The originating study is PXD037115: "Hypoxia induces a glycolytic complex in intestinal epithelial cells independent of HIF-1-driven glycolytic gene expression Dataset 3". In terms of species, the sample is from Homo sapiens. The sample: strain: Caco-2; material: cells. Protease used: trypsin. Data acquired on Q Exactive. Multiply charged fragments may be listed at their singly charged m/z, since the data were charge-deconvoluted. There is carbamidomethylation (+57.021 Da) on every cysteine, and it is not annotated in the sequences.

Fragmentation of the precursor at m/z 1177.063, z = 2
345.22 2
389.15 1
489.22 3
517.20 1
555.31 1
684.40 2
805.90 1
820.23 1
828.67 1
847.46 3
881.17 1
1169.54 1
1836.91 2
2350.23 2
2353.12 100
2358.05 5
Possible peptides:
1. GADCIMLSGETAKGDYPLEAVR (0.60)
Neutral mass: 2352.111 Da
Fragment matches: 2353.12 prec, 847.46 y7, 684.40 y6, 1836.91 y17, 345.22 y3, 517.20 b5